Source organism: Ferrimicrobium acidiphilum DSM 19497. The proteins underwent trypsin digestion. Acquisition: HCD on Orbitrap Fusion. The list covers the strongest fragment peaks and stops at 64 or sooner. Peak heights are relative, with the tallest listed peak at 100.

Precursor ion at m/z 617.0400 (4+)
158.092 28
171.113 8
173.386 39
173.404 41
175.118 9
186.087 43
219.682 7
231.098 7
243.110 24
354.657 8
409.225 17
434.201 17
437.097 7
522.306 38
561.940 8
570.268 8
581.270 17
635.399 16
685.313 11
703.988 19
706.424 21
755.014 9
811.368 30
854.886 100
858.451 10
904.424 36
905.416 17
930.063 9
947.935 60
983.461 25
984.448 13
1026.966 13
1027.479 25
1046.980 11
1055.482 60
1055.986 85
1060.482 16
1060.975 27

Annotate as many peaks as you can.
175.118 = y1 +R; 409.225 = y3 +FS; 522.306 = y4 +L; 635.399 = y5 +I; 706.424 = y6 +A; 811.368 = y14^2; 854.886 = y15^2 +S; 570.268 = y15^3; 904.424 = y16^2 +V; 947.935 = y17^2 +S; 983.461 = y18^2 +A; 1026.966 = y19^2 +S; 1055.482 = y20^2 +G; 703.988 = y20^3; 186.087 = b2 +NA; 243.110 = b3 +G; 1046.980 = y20-NH3^2; 158.092 = a2; 171.113 = internal GI; 1055.986 = y20^2+i

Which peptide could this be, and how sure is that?
NAGIGSASVSCFSGDRCM(+15.99)AILFSR
P(correct): 99%

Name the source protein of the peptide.
Outer membrane protein assembly factor BamB (FEAC_29150, A0A0D8FPZ5), residues 106 to 129.

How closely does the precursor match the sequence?
The m/z should be 617.0397 in theory, so the error is +0.5 ppm.

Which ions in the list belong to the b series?
b2 and b3.